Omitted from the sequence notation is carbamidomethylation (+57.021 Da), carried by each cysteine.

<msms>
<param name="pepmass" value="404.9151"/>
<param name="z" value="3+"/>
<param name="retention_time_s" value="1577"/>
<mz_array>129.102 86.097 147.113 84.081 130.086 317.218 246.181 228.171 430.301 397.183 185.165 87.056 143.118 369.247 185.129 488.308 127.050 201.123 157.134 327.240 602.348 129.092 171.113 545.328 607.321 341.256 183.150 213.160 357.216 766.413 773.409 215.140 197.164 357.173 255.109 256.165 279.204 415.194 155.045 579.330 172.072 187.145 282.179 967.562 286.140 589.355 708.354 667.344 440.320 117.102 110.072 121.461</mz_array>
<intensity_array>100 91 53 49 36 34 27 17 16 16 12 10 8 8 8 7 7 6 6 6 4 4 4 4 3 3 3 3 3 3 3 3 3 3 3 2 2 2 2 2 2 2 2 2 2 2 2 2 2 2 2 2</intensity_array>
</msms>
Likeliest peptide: VKVLGNGDIAVK - 0.99
Calculated mass: 1211.7238 Da
Error: -0.2 ppm
Intensity explained: 84%
Bond coverage: 9 of 11
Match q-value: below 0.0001
Protein: 50S ribosomal protein L15 (rplO, A0ACD4B4E9)
Neutral mass: 1211.723 Da
Fragment matches: 84.081 = K-NH3 immonium; 86.097 = L/I immonium; 87.056 = N immonium; 129.102 = y1-H2O; 130.086 = y1-NH3; 143.118 = internal LG-CO; 147.113 = y1; 157.134 = internal IA-CO; 171.113 = internal LG; 172.072 = internal GN; 185.129 = internal IA; 185.165 = internal VL-CO; 213.160 = internal VL; 228.171 = b2; 246.181 = y2; 286.140 = internal GDI; 317.218 = y3; 327.240 = b3; 341.256 = internal KVL; 430.301 = y4; 440.320 = b4; 545.328 = y5; 602.348 = y6; 766.413 = b8-NH3; 773.409 = y8; 967.562 = b10

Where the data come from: The sample was obtained from Microbacterium sp. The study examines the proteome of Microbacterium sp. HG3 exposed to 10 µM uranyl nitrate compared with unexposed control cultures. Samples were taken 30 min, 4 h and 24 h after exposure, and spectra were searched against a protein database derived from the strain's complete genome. The proteins were cleaved with trypsin. Note that the instrument was Q Exactive HF.